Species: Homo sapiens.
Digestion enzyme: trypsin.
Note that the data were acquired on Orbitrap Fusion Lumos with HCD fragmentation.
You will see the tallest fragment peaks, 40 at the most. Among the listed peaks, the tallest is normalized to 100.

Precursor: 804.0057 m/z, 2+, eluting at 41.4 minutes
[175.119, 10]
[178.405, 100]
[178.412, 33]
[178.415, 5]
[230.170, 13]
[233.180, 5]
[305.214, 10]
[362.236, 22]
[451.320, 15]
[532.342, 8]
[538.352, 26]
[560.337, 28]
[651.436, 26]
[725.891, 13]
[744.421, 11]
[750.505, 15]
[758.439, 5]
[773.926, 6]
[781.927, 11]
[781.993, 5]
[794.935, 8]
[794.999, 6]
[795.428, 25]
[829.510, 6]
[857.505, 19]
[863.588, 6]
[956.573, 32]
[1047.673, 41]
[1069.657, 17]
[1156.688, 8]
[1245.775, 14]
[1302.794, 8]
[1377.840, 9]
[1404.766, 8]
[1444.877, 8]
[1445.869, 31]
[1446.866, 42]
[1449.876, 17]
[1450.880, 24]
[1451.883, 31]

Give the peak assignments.
451.320	y1 +K[TMTpro]
538.352	y2 +S
651.436	y3 +L
750.505	y4 +V
863.588	y5 +L
1047.673	y7 +PS
1245.775	y9 +PT
362.236	b1 +[TMTpro]-G
560.337	b3 +PT
744.421	b5 +PS
857.505	b6 +L
956.573	b7 +V
1069.657	b8 +L
1156.688	b9 +S
532.342	a3
829.510	a6
794.999	precursor-H2O²⁺
305.214	whole tag

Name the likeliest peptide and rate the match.
[TMTpro]-GPTPSLVLSK[TMTpro]
How sure: high